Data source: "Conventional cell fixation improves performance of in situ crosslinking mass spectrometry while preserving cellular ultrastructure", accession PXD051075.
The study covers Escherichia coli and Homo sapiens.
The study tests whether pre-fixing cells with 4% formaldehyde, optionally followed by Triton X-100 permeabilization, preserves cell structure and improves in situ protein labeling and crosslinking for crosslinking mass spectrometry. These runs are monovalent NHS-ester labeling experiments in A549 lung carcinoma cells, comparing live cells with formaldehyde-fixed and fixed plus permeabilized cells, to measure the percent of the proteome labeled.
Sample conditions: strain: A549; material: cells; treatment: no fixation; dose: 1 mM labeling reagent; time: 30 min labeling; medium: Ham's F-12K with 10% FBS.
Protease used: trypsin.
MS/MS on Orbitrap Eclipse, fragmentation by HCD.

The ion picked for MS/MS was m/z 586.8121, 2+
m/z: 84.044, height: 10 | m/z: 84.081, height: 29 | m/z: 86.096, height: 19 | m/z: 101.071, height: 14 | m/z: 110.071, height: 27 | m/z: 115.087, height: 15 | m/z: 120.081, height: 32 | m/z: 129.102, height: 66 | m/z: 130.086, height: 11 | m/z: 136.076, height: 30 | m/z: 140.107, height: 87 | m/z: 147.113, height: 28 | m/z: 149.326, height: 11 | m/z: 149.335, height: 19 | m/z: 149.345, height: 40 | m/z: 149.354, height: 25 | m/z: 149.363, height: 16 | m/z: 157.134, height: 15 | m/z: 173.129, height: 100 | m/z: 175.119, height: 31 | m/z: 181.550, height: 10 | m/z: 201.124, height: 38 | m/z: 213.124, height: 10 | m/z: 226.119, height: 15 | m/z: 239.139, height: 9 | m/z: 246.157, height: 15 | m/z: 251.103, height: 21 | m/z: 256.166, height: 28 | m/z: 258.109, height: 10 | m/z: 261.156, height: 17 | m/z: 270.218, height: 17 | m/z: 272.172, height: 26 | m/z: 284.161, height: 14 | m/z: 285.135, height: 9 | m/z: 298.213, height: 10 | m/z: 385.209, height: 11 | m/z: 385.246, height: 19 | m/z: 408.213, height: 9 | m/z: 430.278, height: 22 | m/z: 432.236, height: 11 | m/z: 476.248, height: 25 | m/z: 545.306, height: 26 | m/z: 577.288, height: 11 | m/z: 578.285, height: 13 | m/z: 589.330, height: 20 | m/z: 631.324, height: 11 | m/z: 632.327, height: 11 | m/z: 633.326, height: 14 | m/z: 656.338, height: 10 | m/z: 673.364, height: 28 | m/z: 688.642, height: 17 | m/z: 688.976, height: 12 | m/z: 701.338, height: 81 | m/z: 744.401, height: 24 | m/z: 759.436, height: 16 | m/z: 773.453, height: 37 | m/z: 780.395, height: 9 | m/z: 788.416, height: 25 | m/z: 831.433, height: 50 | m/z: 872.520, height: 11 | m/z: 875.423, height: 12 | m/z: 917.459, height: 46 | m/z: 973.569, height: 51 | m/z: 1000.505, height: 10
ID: AK[Propionyl]EAQDDLVK
Match confidence: 0.40
Competing matches: something unlisted (confidence 0.60)
Observed mass: 1171.610 Da
Fragment annotation:
84.044 → imm. E-H2O
84.081 → imm. K-NH3
86.096 → imm. L/I
101.071 → imm. Q
129.102 → y1-H2O
130.086 → y1-NH3
147.113 → y1
239.139 → b2-NH3
256.166 → b2
385.209 → b3
788.416 → y7
917.459 → y8